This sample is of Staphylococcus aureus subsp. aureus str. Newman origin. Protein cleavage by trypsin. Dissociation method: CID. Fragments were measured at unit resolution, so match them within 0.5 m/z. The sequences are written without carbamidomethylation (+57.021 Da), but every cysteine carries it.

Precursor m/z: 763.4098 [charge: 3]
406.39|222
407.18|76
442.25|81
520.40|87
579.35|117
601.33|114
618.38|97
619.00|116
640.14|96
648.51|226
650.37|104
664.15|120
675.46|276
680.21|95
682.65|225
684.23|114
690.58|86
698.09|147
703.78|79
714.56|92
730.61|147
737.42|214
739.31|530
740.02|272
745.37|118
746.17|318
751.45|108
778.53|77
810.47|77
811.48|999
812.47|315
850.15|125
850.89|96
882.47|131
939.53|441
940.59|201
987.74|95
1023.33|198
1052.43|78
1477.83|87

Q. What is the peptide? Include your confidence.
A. K[Label:13C(6)15N(2)]DDIVQAITDELGAPLSLSER[Label:13C(6)15N(4)] (prob. 99%)

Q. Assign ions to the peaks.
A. 406.39: y7(2+), 579.35: b5, 601.33: y5, 619.00: b11(2+), 675.46: b12(2+), 690.58: y13-H2O(2+), 703.78: b13(2+), 714.56: y6, 730.61: b14-H2O(2+), 739.31: b14(2+), 778.53: b7, 811.48: y7, 812.47: y7 M+1, 882.47: y8, 939.53: y9, 940.59: y9 M+1, 1477.83: b14

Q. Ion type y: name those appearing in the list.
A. y5, y6, y7, y8 and y9.